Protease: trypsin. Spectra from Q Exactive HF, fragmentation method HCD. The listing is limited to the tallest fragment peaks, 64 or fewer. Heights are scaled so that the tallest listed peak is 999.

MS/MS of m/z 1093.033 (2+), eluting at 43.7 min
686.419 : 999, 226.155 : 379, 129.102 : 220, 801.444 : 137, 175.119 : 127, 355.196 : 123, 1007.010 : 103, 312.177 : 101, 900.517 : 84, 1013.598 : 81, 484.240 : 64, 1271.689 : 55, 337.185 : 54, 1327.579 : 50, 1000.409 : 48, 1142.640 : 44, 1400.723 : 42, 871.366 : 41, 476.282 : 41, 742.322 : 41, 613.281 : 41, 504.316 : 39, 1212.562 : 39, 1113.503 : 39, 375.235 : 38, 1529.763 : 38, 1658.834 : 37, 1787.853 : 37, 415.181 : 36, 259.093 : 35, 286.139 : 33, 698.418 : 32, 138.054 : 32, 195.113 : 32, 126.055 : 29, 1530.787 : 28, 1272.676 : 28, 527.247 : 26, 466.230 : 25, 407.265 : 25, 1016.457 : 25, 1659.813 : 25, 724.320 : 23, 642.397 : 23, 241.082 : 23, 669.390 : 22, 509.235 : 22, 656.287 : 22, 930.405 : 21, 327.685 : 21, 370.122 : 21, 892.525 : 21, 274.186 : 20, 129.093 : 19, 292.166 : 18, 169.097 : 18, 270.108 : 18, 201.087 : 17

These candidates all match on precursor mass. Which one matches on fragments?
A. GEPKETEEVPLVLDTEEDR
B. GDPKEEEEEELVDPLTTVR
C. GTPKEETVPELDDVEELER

B.

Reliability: 99%
Matched peaks: 175.119 [y1] | 274.186 [y2] | 375.235 [y3] | 476.282 [y4] | 686.419 [y6] | 801.444 [y7] | 900.517 [y8] | 1013.598 [y9] | 1142.640 [y10] | 1271.689 [y11] | 1400.723 [y12] | 1529.763 [y13] | 1787.853 [y15] | 1007.010 [y17 2+] | 270.108 [b3] | 527.247 [b5] | 656.287 [b6] | 669.390 [y6-NH3] | 509.235 [b5-H2O] | 226.155 [internal PK] | 241.082 [internal EE-H2O] | 259.093 [internal EE] | 337.185 [internal PKE-H2O] | 355.196 [internal PKE] | 484.240 [internal PKEE] | 613.281 [internal PKEEE] | 742.322 [internal PKEEEE]